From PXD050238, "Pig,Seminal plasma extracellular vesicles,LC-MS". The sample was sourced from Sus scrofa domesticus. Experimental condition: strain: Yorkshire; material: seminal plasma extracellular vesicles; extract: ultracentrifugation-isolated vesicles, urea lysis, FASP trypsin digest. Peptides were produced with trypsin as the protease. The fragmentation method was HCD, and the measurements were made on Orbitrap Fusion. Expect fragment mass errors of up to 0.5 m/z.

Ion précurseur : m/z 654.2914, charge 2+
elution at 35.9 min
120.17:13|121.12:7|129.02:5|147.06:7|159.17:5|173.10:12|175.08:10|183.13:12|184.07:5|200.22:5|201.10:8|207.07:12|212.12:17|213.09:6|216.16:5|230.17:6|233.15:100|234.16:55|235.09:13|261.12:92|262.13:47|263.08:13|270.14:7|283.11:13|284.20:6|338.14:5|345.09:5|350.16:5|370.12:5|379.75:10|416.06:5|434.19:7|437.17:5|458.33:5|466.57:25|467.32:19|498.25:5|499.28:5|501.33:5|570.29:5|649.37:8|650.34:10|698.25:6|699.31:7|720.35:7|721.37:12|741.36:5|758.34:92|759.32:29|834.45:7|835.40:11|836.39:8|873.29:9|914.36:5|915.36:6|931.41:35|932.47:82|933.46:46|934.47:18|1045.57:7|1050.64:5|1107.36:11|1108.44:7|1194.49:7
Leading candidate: LSSFDPC(cam)YYR, 99%
Modified residues: carbamidomethylation on C7
Formula: C59H82N14O18S
Calculated monoisotopic mass: 1306.5652 Da
Precursor mass error: +2.3 ppm
Cleavages seen: 7 of 9
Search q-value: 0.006
Taxon: Sus scrofa
Order not shown by the fragments: S3-F4, P6-C7
Identified fragments: {"175.08": "y1", "338.14": "y2", "501.33": "y3", "758.34": "y5", "379.75": "y5(2+)", "873.29": "y6", "437.17": "y6(2+)", "1107.36": "y8", "1194.49": "y9", "201.10": "b2", "741.36": "y5-NH3", "183.13": "b2-H2O", "270.14": "b3-H2O", "173.10": "a2", "120.17": "Imm-F", "759.32": "y5 iso1", "1108.44": "y8 iso1"}